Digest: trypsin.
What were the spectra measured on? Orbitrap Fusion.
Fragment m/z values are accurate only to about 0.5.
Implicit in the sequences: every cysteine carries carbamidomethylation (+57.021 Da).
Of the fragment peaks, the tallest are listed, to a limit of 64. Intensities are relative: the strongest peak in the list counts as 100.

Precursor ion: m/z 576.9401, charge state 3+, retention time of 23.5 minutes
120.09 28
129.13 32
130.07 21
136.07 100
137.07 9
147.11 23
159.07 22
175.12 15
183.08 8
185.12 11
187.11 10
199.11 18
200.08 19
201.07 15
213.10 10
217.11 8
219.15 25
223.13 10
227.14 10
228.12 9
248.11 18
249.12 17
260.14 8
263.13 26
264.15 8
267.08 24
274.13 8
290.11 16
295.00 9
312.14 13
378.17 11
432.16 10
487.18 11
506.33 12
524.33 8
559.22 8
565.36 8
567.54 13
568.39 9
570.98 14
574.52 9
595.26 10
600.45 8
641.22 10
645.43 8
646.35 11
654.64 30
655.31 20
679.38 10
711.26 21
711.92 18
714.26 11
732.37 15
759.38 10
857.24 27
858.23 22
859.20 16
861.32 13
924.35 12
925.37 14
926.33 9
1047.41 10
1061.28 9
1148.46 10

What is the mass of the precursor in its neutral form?
1727.798 Da, from (m/z − 1.00728) × 3.

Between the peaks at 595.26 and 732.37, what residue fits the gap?
The interval measures 137.11 and matches histidine (H), residue mass 137.06.

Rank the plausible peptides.
GSYLCTWEHYAITK - very strong

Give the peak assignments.
147.11 -> y1, 248.11 -> y2, 432.16 -> y4, 595.26 -> y5, 732.37 -> y6, 861.32 -> y7, 1047.41 -> y8, 524.33 -> y8++, 1148.46 -> y9, 654.64 -> y10++, 711.26 -> y11++, 129.13 -> y1-H2O, 290.11 -> b3-H2O, 570.98 -> precursor-H2O+++, 136.07 -> imm. Y, 159.07 -> imm. W

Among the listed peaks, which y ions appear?
y1, y2, y4, y5, y6, y7, y8, y9, y10 and y11.